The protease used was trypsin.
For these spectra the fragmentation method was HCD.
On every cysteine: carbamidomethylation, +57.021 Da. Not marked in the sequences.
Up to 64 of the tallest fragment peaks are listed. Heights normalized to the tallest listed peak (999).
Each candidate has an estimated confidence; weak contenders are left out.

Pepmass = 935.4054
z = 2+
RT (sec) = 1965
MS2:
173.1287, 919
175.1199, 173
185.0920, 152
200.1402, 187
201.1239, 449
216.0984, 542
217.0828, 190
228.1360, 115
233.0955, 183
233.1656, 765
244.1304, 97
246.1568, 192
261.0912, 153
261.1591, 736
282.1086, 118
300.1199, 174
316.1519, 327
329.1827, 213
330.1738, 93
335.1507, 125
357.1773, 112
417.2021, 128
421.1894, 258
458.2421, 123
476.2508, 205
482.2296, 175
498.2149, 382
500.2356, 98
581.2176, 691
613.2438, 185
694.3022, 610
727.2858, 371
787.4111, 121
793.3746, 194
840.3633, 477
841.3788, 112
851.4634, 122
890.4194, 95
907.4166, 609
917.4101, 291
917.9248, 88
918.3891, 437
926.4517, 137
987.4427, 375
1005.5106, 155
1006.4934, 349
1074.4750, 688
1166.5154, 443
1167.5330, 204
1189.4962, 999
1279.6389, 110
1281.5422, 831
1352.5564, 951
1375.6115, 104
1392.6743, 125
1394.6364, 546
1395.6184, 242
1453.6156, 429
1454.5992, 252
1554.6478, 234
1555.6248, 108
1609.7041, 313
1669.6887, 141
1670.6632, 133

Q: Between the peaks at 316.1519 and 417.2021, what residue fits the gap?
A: A gap of 101.0502 fits threonine (T), residue mass 101.0477.

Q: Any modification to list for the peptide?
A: No.

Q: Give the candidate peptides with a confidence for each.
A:
* SLDTTYDSFLNDYCR (prob. 99%)

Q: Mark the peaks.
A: 175.12 is y1, 335.15 is y2, 498.21 is y3, 613.24 is y4, 727.29 is y5, 840.36 is y6, 987.44 is y7, 1074.48 is y8, 1189.50 is y9, 1352.56 is y10, 1453.62 is y11, 1554.65 is y12, 1669.69 is y13, 201.12 is b2, 316.15 is b3, 417.20 is b4, 500.24 is b5-H2O, 173.13 is a2
Likely co-fragmented peptide: FLSQIDCVNVLCCNK/2 at m/z 935.44, with 261.16 is b2, 421.19 is y3, 476.25 is b4, 581.22 is y4, 694.30 is y5, 793.37 is y6, 907.42 is y7, 1166.52 is y9, 1281.54 is y10, 1394.64 is y11